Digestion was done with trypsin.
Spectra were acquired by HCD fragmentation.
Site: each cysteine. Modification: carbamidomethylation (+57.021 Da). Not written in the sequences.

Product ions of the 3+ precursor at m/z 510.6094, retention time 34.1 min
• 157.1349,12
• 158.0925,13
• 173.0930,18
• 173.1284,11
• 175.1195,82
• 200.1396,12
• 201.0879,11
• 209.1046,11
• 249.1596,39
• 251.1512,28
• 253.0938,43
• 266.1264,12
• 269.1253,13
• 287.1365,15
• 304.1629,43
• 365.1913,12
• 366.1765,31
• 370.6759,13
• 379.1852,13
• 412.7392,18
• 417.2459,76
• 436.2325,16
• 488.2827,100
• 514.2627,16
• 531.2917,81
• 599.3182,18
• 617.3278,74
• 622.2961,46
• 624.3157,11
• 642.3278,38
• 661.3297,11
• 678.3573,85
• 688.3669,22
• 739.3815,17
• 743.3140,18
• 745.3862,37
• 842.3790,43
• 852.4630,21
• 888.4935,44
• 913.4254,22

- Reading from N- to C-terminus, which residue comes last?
  R = arginine.

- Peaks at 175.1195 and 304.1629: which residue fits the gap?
  With a residue mass of 129.0426, glutamate (E) matches the gap of 129.0434.

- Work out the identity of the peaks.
  158.0925: y1-NH3; 175.1195: y1; 249.1596: a2; 251.1512: int IH; 253.0938: int HD; 287.1365: y2-NH3; 304.1629: y2; 366.1765: int IHD; 417.2459: y3; 436.2325: y7-NH3++; 514.2627: y4-NH3; 531.2917: y4; 624.3157: b5-H2O; 642.3278: b5; 661.3297: y5-NH3; 678.3573: y5; 739.3815: b6; 852.4630: b7; 888.4935: y7

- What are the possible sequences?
  YIIHDPLFNLER - 99%

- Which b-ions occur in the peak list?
  b5, b6 and b7.

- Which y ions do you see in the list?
  y1, y2, y3, y4, y5 and y7.

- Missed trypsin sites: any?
  No.